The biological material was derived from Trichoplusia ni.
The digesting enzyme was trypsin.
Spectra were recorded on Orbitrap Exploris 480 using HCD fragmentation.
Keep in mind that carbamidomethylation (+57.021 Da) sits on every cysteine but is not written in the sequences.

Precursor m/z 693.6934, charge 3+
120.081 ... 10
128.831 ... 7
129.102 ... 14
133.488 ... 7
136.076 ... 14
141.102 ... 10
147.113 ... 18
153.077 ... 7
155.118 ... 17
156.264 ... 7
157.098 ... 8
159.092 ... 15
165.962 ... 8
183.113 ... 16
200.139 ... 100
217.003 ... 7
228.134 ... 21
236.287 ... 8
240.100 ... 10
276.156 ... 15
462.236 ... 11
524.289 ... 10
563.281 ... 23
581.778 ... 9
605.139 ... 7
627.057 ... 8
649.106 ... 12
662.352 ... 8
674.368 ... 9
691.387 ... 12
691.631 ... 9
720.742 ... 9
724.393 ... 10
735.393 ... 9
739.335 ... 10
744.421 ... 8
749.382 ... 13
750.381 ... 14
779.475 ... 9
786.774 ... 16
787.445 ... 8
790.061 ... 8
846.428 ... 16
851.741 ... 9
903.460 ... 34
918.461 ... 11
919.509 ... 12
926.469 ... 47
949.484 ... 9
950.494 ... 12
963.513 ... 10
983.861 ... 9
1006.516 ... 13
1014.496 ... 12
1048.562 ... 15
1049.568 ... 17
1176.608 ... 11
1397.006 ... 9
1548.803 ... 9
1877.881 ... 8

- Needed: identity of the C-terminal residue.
  The residue is lysine (K).

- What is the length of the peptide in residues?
  Residue count: 18.

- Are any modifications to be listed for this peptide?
  No.

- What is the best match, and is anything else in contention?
  NLFGRFLAEQGPSVTWEK (0.99)

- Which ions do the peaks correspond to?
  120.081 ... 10 immonium F
128.831 ... 7 unassigned
129.102 ... 14 y1-H2O+
133.488 ... 7 unassigned
136.076 ... 14 unassigned
141.102 ... 10 unassigned
147.113 ... 18 y1+
153.077 ... 7 unassigned
155.118 ... 17 unassigned
156.264 ... 7 unassigned
157.098 ... 8 unassigned
159.092 ... 15 immonium W
165.962 ... 8 unassigned
183.113 ... 16 unassigned
200.139 ... 100 a2+
217.003 ... 7 unassigned
228.134 ... 21 b2+
236.287 ... 8 unassigned
240.100 ... 10 unassigned
276.156 ... 15 y2+
462.236 ... 11 y3+
524.289 ... 10 unassigned
563.281 ... 23 y4+
581.778 ... 9 unassigned
605.139 ... 7 unassigned
627.057 ... 8 unassigned
649.106 ... 12 unassigned
662.352 ... 8 y5+
674.368 ... 9 unassigned
691.387 ... 12 unassigned
691.631 ... 9 unassigned
720.742 ... 9 unassigned
724.393 ... 10 unassigned
735.393 ... 9 b6+
739.335 ... 10 unassigned
744.421 ... 8 unassigned
749.382 ... 13 y6+
750.381 ... 14 b14-NH3++
779.475 ... 9 unassigned
786.774 ... 16 unassigned
787.445 ... 8 unassigned
790.061 ... 8 unassigned
846.428 ... 16 y7+
851.741 ... 9 unassigned
903.460 ... 34 y8+
918.461 ... 11 unassigned
919.509 ... 12 b8+
926.469 ... 47 y16++
949.484 ... 9 unassigned
950.494 ... 12 unassigned
963.513 ... 10 unassigned
983.861 ... 9 unassigned
1006.516 ... 13 unassigned
1014.496 ... 12 y9-NH3+
1048.562 ... 15 b9+
1049.568 ... 17 b9+ 13C
1176.608 ... 11 b10+
1397.006 ... 9 unassigned
1548.803 ... 9 unassigned
1877.881 ... 8 unassigned